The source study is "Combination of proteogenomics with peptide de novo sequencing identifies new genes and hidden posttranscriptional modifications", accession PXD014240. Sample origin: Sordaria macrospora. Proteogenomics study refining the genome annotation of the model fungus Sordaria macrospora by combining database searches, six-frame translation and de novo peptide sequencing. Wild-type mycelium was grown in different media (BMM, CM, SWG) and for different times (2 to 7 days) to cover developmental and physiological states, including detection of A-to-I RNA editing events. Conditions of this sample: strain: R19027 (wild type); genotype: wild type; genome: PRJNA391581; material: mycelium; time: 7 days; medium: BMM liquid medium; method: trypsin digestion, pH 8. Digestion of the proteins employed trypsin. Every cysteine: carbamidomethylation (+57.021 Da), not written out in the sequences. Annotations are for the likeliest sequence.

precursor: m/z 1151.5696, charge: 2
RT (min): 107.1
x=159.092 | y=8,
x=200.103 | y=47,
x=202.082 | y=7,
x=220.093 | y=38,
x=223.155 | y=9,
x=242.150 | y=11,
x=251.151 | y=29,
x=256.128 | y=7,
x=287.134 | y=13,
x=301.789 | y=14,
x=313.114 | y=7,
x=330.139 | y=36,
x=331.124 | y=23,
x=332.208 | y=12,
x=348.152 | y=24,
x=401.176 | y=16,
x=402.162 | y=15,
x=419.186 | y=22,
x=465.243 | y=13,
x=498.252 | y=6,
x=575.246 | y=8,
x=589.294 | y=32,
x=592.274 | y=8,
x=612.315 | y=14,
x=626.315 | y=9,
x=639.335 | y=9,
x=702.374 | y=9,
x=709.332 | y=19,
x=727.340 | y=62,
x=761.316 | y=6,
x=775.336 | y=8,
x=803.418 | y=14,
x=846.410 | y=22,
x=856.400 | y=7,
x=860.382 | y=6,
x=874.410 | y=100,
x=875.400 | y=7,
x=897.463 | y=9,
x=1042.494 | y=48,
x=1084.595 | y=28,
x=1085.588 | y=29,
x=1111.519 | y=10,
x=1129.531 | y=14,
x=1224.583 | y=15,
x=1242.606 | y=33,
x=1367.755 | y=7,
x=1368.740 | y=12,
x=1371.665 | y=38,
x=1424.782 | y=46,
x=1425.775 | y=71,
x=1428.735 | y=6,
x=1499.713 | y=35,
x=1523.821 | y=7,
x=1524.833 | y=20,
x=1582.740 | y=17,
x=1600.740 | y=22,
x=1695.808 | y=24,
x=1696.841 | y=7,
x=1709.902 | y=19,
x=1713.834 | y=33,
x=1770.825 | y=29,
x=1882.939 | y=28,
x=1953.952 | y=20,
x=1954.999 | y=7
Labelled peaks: internal AQ = 200.10; y2-H2O = 202.08; y2 = 220.09; a2 = 223.16; internal GLA = 242.15; b2 = 251.15; internal PAS = 256.13; internal AQS = 287.13; y3-H2O = 330.14; y3-NH3 = 331.12; b3-H2O = 332.21; y3 = 348.15; y4-H2O = 401.18; y4-NH3 = 402.16; y4 = 419.19; b4 = 465.24; internal PASLE = 498.25; y6 = 589.29; b5 = 612.32; internal PASLEQ = 626.32; y7 = 702.37; b6-H2O = 709.33; b6 = 727.34; y8 = 803.42; a7 = 846.41; b7-H2O = 856.40; b7 = 874.41; b9 = 1042.49; b10-H2O = 1111.52; b10 = 1129.53; b11-H2O = 1224.58; b11 = 1242.61; b12 = 1371.67; y14 = 1428.74; b13 = 1499.71; b14-H2O = 1582.74; b14 = 1600.74; b15-H2O = 1695.81; b15-NH3 = 1696.84; b15 = 1713.83; b18 = 1955.00
Putative peptide: HLVDFDFPASLEQTLGLAQSN 0.99
Elemental formula: C103H156N26O34
Calculated mass: 2301.1277 Da
Mass error: -1.3 ppm
Intensity explained: 70%
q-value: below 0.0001
Source protein: CobW/HypB/UreG nucleotide-binding domain-containing protein (SMACR_00878, A0A8S8ZRJ2)
Residues: 357-377
Taxon: Sordaria macrospora
Observed mass: 2301.125 Da
Stretches of unproven order: H1-L2, V3-D4, P8-A9, G16-L17, S20-N21